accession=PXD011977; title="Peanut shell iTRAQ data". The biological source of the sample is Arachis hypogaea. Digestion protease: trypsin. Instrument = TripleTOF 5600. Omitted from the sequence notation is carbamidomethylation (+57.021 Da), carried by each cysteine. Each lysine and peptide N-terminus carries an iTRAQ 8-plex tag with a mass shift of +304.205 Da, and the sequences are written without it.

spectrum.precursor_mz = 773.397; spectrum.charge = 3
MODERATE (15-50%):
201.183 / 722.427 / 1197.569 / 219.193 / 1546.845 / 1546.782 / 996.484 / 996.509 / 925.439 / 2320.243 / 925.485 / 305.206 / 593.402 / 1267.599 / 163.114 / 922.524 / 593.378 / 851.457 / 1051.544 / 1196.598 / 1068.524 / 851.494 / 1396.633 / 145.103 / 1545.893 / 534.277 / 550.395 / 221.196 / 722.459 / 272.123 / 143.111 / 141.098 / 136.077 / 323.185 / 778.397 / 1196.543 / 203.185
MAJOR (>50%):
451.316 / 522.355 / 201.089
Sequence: FQDTEAAEAEAEEAAK
Reliability: high, 99%
Chemical formula: C85[13C]14H156N24[15N]2O37 | Share of listed intensity explained: 41% | Stretches of unproven order: F1-E5, A7-E8
Annotated peaks:
272.123: int EAA
451.316: y1
522.355: y2
593.402: y3
722.427: y4
778.397: b4-18
851.494: y5
922.524: y6
925.439: b5
996.484: b6
1051.544: y7
1196.598: b8
1267.599: b9
1396.633: b10